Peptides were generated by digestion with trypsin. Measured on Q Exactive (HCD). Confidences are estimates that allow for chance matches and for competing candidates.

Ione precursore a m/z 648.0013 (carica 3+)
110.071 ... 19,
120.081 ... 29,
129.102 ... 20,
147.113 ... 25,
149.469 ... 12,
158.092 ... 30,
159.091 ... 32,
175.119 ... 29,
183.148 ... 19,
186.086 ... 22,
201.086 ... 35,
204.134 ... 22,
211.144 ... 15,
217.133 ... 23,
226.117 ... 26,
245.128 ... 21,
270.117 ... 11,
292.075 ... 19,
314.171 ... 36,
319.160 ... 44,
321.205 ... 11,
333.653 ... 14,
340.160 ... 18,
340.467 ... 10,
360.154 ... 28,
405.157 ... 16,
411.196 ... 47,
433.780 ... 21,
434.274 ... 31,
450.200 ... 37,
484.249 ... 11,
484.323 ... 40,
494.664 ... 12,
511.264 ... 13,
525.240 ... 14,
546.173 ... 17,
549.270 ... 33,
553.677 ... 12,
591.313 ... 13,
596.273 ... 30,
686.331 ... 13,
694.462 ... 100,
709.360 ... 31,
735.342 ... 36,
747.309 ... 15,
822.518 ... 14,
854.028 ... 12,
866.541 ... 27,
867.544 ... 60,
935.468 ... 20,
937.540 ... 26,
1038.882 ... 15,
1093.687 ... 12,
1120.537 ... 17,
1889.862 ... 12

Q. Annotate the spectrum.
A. 147.113 -> y1 +K | 204.134 -> y2 +G | 319.160 -> y3 +N(deam) | 450.200 -> y4 +M | 549.270 -> y5 +V | 735.342 -> y6 +W | 935.468 -> y8 +SL | 1120.537 -> y11 +GGA | 186.086 -> b2 +NA | 411.196 -> b4 +PQ | 525.240 -> b5 +N | 596.273 -> b6 +A | 709.360 -> b7 +I | 129.102 -> y1-H2O | 158.092 -> a2 | 340.160 -> int. PQN | 159.091 -> immonium W

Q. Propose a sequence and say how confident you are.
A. NAPQNAIIGGASLWVMN(deam)GK [almost certain]